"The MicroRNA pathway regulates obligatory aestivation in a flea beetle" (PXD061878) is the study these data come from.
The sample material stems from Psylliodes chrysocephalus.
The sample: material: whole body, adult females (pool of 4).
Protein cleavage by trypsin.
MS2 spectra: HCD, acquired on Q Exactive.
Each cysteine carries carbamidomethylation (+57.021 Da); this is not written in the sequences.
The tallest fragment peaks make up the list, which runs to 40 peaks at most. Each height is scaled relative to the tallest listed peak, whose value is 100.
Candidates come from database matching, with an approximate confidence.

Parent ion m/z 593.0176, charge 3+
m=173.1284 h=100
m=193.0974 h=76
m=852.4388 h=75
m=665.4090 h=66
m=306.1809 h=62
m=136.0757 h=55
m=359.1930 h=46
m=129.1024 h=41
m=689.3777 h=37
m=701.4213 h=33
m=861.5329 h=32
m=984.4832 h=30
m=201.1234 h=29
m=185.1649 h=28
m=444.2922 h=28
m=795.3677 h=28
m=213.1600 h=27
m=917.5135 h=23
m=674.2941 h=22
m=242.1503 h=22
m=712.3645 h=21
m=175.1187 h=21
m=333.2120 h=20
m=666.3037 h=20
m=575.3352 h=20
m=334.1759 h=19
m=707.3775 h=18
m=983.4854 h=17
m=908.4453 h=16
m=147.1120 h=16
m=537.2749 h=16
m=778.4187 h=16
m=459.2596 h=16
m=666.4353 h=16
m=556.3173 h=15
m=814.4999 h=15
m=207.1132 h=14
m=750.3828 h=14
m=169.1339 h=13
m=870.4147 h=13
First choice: VLIQIGYEPVPPRPAK, probability 90%
Elemental formula: C84H137N21O21; Intensity explained: 28%; Protein match: Mitochondrial carrier-like protein 2 (PSYICH_LOCUS2325, A0A9P0CFD0)
Fragment matches:
y1-H2O+: 129.1024
immonium Y: 136.0757
y1+: 147.1120
a2+: 185.1649
y2-NH3+: 201.1234
b2+: 213.1600
y6++: 333.2120
internal IGY: 334.1759
y6+: 665.4090
y8+: 861.5329